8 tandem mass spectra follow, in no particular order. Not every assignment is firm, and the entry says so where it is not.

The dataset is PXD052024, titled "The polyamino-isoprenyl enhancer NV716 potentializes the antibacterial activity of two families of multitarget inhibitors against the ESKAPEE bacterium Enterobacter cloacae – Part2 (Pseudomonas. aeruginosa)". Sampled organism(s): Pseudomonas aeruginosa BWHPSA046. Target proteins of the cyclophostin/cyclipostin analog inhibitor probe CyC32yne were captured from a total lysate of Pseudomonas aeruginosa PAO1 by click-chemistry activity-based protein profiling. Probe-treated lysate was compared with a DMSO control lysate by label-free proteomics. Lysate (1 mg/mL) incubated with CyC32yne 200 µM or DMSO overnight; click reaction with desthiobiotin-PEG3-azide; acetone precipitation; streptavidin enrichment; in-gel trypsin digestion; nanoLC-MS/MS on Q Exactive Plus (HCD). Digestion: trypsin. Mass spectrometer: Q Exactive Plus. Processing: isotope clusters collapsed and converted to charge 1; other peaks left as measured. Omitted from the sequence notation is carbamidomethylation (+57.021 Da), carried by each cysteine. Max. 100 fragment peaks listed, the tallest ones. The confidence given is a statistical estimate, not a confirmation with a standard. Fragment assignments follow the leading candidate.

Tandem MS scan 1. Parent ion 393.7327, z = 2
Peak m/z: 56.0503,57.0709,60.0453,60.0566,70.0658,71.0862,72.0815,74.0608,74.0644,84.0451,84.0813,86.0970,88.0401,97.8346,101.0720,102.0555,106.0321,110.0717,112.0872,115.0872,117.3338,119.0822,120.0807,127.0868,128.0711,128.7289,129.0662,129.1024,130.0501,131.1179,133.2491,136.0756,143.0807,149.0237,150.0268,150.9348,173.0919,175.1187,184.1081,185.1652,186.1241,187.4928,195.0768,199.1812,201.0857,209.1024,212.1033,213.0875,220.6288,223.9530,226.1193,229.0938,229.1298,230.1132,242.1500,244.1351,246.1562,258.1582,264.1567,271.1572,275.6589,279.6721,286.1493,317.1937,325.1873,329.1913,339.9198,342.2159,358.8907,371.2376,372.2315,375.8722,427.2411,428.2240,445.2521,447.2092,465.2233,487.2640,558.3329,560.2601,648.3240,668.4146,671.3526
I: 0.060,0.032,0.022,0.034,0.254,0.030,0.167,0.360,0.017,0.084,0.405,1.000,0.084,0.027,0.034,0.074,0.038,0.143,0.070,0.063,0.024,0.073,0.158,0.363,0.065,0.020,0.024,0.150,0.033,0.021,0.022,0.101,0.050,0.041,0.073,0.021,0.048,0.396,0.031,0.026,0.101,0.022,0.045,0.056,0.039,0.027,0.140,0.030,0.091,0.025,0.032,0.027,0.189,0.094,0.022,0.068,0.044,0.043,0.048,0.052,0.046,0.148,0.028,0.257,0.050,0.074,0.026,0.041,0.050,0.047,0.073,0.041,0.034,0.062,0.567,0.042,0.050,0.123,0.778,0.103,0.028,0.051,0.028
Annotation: y1 = 175.12 | y2 = 246.16 | y3 = 317.19 | y4 = 445.25 | y5 = 558.33 | y5(2+) = 279.67 | b2 = 229.13 | b3 = 342.22 | b5(2+) = 271.16 | y4-H2O = 427.24 | y4-NH3 = 428.22 | b2-NH3 = 212.10 | b3-NH3 = 325.19 | int(AA-CO) = 115.09 | int(AA) = 143.08 | int(LQ) = 242.15 | imm(Q-NH3) = 84.05 | imm(L/I) = 86.10 | imm(Q) = 101.07 | imm(R-NH3) = 112.09
Best match: GK(carb)LQAAR
Confidence: fairly high, 85%
Other contenders: (carb)-GKLQAAR (very low, 5%)
The peaks do not settle the modification site.

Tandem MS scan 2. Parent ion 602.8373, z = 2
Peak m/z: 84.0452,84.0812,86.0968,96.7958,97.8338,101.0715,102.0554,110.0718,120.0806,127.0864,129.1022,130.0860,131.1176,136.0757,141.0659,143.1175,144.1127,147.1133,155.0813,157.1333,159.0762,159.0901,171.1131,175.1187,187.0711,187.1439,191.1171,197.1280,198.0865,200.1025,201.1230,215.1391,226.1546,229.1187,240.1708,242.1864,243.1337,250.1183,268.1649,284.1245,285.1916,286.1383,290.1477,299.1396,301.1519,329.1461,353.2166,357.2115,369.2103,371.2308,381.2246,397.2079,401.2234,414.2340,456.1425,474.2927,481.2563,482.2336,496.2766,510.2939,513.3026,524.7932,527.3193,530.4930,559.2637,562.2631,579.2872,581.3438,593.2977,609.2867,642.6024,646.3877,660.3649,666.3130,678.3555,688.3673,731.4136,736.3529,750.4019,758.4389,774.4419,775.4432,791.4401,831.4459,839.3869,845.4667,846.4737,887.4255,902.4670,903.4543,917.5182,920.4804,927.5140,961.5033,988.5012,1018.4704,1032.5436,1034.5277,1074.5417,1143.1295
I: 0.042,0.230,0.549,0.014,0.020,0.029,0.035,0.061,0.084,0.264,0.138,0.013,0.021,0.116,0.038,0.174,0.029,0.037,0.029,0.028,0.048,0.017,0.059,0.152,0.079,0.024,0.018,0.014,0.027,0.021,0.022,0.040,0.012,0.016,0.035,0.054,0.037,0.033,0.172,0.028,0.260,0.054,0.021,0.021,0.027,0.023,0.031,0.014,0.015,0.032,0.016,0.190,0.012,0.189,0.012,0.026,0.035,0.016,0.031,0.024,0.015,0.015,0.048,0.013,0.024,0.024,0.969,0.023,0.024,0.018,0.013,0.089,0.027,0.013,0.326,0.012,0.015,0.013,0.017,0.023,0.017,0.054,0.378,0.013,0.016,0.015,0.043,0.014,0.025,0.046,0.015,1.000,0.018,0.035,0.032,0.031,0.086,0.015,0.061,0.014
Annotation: y1 = 175.12 | y4 = 482.23 | y5 = 579.29 | y5(2+) = 290.15 | y6 = 678.36 | y7 = 791.44 | y8 = 920.48 | b2 = 285.19 | b3 = 414.23 | b4 = 527.32 | y5-NH3 = 562.26 | y8-H2O = 902.47 | y8-NH3 = 903.45 | b2-NH3 = 268.16 | b3-NH3 = 397.21 | b4-NH3 = 510.29 | b6-H2O(2+) = 353.22 | int(VP) = 197.13 | int(EI-CO) = 215.14 | int(EI) = 243.13 | int(K(carb)E) = 301.15 | int(K(carb)EIV) = 513.30 | imm(E-H2O) = 84.05 | imm(L/I) = 86.10 | imm(E) = 102.06 | imm(Y) = 136.08
Best match: LK(carb)EIVPSYGR
Confidence: medium, 80%
Other contenders: (carb)-LKEIVPSYGR (very low, 5%)
The peaks do not settle the modification site.
Protein's organism: Pseudomonas aeruginosa

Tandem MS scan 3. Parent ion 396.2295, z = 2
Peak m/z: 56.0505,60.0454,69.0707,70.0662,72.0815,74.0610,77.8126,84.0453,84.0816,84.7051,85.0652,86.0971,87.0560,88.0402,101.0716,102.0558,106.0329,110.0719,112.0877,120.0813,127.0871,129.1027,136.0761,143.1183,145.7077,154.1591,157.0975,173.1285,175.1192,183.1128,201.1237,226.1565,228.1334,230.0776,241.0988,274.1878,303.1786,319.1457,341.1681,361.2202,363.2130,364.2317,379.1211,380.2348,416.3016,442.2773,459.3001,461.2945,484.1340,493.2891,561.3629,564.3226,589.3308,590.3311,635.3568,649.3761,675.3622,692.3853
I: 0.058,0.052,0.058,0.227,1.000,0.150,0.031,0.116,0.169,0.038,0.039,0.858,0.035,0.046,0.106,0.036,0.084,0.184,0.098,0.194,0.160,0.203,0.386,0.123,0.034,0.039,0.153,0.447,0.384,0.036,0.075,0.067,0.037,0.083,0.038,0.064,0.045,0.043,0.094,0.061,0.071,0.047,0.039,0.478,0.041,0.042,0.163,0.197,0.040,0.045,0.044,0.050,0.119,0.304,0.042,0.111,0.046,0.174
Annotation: y1 = 175.12 | y3 = 493.29 | y4 = 564.32 | y5 = 635.36 | y6 = 692.39 | b2 = 157.10 | b3 = 228.13 | y6-NH3 = 675.36 | a2 = 129.10 | imm(V) = 72.08 | imm(R-NH3) = 112.09 | imm(F) = 120.08
Best match: VGAAFK(carb)R
Confidence: medium, 75%

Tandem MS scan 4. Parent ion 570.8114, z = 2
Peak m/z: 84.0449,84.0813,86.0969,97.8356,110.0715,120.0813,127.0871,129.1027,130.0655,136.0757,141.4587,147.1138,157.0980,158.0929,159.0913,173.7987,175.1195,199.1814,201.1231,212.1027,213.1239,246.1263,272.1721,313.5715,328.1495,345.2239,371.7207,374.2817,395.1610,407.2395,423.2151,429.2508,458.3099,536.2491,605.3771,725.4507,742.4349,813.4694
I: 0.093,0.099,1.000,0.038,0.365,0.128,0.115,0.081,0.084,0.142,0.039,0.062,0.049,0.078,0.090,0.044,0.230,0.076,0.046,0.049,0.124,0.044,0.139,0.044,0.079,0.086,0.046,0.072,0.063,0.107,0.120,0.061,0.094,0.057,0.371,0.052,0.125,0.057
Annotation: y1 = 175.12 | y3 = 345.22 | y4 = 458.31 | y5 = 605.38 | y6 = 742.43 | y6(2+) = 371.72 | y7 = 813.47 | y7(2+) = 407.24 | b2 = 213.12 | b3 = 328.15 | b5 = 536.25 | y1-NH3 = 158.09 | imm(L/I) = 86.10 | imm(H) = 110.07 | imm(F) = 120.08
Best match: (fo)-IADAHFIGIR
Confidence: fairly high, 85%
Protein's organism: Pseudomonas aeruginosa

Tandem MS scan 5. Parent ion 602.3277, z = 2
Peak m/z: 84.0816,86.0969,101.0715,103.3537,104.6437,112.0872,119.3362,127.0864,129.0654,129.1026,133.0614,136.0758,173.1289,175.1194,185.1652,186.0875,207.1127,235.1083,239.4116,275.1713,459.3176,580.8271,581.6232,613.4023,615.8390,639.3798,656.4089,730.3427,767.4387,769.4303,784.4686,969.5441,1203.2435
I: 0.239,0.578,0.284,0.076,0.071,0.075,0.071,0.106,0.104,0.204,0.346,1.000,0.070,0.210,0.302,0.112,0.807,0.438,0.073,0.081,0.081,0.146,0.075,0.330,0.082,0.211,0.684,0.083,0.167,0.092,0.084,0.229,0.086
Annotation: y3 = 275.17 | y6 = 656.41 | y7 = 784.47 | y9 = 969.54 | b2 = 235.11 | y1-H2O = 129.10 | y6-NH3 = 639.38 | y7-NH3 = 767.44 | a2 = 207.11 | int(AG) = 129.07 | int(GQ) = 186.09 | imm(K-NH3) = 84.08 | imm(L/I) = 86.10 | imm(Q) = 101.07 | imm(Y) = 136.08
Best match: YAGQQPLK(carb)GAK
Confidence: low, 40%

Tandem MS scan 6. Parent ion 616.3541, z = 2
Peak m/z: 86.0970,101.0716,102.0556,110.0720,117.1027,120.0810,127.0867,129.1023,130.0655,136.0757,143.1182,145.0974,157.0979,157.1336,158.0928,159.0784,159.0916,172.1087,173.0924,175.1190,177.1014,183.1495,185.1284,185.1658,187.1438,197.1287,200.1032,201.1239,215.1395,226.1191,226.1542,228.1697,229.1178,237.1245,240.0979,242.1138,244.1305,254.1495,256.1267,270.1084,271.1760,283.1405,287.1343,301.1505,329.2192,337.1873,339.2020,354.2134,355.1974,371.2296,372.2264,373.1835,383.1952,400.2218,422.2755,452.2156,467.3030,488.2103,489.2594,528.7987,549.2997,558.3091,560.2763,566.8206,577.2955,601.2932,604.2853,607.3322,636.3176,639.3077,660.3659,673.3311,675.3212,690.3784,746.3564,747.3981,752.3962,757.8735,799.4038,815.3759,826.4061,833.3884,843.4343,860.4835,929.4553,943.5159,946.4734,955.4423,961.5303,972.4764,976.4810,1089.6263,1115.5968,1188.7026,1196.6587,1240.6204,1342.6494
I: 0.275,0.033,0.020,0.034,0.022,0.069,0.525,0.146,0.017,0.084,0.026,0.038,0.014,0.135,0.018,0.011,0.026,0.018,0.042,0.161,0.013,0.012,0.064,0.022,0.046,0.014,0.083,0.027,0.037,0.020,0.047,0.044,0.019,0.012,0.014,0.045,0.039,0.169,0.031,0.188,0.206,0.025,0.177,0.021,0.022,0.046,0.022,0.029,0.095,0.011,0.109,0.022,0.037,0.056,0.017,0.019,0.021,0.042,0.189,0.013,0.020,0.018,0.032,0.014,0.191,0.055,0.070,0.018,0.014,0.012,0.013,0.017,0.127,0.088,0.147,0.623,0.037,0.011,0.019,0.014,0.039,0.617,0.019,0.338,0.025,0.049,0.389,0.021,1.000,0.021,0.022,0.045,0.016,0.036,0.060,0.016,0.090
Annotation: y1 = 175.12 | y5 = 577.30 | y6 = 690.38 | y7 = 747.40 | y8 = 860.48 | y9 = 961.53 | y10(2+) = 566.82 | b2 = 271.18 | b3 = 372.23 | y1-NH3 = 158.09 | y9-H2O = 943.52 | y10-NH3 = 1115.60 | y10-NH3(2+) = 558.31 | b2-NH3 = 254.15 | b3-H2O = 354.21 | b3-NH3 = 355.20 | b4-H2O = 467.30 | int(TL-CO) = 187.14 | int(TL-H2O) = 197.13 | int(LS) = 201.12 | int(TL) = 215.14 | int(ID) = 229.12 | int(LGLS) = 371.23 | imm(L/I) = 86.10
Best match: VK(carb)TLGLSSIDR
Confidence: fairly high, 85%
Protein's organism: Pseudomonas aeruginosa

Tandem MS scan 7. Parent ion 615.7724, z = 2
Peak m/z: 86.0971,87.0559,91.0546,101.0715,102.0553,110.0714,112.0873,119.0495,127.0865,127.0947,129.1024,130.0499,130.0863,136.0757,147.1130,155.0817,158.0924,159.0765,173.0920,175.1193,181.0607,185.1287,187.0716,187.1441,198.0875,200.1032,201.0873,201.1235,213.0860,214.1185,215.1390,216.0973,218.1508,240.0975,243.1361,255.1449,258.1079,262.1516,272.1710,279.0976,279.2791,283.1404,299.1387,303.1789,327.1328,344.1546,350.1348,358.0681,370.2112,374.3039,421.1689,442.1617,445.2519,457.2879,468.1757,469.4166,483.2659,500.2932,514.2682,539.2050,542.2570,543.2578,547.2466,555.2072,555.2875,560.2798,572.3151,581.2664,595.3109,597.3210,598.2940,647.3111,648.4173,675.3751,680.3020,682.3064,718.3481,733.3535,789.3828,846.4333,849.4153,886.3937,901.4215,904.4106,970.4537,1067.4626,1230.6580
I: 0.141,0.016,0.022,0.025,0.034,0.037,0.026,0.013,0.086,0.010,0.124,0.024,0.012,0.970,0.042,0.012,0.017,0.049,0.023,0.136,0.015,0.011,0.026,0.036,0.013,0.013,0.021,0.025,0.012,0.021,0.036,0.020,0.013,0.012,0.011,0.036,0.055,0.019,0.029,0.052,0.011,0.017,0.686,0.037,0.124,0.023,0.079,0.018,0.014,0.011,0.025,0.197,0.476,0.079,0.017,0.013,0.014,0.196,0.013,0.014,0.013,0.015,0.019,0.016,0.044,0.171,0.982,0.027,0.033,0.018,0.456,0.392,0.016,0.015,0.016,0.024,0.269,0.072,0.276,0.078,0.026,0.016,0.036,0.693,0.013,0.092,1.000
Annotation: y1 = 175.12 | y4 = 445.25 | y5 = 560.28 | y6 = 647.31 | y7 = 718.35 | y8 = 789.38 | y9 = 904.41 | b2 = 327.13 | b3 = 442.16 | y1-NH3 = 158.09 | y5-NH3 = 543.26 | y9-H2O = 886.39 | a2 = 299.14 | int(AS) = 159.08 | int(DA) = 187.07 | int(VN) = 214.12 | int(DAA) = 258.11 | int(YD) = 279.10 | int(YDA) = 350.13 | int(YDAA) = 421.17 | imm(N) = 87.06 | imm(R-NH3) = 112.09 | imm(Y) = 136.08
Best match: YYDAASN(deam)GVNR
Confidence: high, 98%
Protein's organism: Pseudomonas aeruginosa

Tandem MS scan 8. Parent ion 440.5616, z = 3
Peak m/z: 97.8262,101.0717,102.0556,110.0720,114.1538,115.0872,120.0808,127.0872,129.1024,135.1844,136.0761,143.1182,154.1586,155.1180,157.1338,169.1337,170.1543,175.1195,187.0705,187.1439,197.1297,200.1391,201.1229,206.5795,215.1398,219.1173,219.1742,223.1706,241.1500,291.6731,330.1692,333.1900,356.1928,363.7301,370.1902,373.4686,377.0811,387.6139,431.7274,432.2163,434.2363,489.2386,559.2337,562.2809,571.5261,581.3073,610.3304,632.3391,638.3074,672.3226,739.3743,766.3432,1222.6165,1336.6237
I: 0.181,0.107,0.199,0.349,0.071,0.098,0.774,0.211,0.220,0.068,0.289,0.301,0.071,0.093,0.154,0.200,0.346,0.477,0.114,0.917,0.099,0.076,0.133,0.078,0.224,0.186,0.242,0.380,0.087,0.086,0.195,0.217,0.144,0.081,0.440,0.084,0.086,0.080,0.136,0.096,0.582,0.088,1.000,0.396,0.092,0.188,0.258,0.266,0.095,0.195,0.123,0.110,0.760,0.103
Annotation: y1 = 175.12 | y3 = 333.19 | y4 = 434.24 | y5 = 581.31 | y9(2+) = 562.28 | y10 = 1222.62 | b2 = 197.13 | b4(2+) = 241.15 | b5 = 610.33 | b6 = 739.37 | b6(2+) = 370.19 | a2 = 169.13 | imm(Q) = 101.07 | imm(E) = 102.06 | imm(F) = 120.08
Best match: PVRQEEFTASR
Confidence: high, 99%
Protein's organism: Pseudomonas aeruginosa
Specificity: one end was not made by the enzyme